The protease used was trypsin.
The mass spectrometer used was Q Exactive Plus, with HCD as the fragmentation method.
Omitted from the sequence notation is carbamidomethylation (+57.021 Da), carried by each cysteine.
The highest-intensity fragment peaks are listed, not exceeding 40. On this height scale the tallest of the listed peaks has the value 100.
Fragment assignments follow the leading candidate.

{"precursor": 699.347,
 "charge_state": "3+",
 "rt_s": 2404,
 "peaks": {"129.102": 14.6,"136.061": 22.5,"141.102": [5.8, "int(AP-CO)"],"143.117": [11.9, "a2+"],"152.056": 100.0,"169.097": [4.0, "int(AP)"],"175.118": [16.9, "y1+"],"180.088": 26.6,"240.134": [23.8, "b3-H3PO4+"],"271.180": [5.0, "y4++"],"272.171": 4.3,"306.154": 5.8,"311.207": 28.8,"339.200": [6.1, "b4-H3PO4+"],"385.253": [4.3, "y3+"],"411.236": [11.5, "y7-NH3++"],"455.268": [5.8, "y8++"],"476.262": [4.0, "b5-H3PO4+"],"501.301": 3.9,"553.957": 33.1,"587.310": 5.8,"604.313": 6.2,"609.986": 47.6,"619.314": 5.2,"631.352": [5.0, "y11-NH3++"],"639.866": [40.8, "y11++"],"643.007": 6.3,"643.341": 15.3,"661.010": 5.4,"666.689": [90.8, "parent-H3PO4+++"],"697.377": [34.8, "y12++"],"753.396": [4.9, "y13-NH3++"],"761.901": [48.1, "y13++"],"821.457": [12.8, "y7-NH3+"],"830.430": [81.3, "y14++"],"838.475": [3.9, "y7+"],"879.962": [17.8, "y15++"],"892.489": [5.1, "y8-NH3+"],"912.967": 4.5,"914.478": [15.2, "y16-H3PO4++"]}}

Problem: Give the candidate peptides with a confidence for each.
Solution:
1. AVS[Phospho]VHEDQLQAPAERPLR (0.99)